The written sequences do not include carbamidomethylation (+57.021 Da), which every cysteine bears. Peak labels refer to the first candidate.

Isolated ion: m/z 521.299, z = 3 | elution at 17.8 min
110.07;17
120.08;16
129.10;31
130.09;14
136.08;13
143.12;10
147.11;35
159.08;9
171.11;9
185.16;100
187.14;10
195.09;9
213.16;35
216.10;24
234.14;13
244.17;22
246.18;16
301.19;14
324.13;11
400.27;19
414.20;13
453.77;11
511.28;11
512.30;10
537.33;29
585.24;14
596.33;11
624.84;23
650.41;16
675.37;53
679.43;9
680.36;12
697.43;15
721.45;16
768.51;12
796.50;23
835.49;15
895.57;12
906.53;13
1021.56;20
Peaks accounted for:
| m/z | ion |
|---|---|
| 147.11 | y1 |
| 244.17 | y2 |
| 400.27 | y3 |
| 537.33 | y4 |
| 650.41 | y5 |
| 721.45 | y6 |
| 835.49 | y7 |
| 906.53 | y8 |
| 453.77 | y8++ |
| 1021.56 | y9 |
| 511.28 | y9++ |
| 596.33 | y11++ |
| 624.84 | y12++ |
| 675.37 | y13++ |
| 213.16 | b2 |
| 129.10 | y1-H2O |
| 130.09 | y1-NH3 |
| 185.16 | a2 |
| 143.12 | GI-CO internal |
| 159.08 | TG internal |
| 171.11 | GI internal |
| 216.10 | TGG internal |
| 414.20 | IDAN internal |
| 110.07 | immonium H |
Top hit: VLTGGIDANALHRPK
ID confidence: very strong, 99%
Modified residues: none | Formula: C68H116N22O20 | Calculated monoisotopic mass: 1560.8736 Da | Bond coverage: 12 of 14 | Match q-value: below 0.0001 | Protein match: Transcription termination factor Rho (rho, B6EPA6) | Location: 284-298 | Organism: Aliivibrio salmonicida | Neutral mass: 1560.875 Da

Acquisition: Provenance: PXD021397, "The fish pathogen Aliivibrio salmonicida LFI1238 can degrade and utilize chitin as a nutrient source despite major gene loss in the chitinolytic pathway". Sample source (organism): Aliivibrio salmonicida LFI1238. Proteins were subjected to digestion with trypsin. Spectra were recorded on Q Exactive using HCD fragmentation.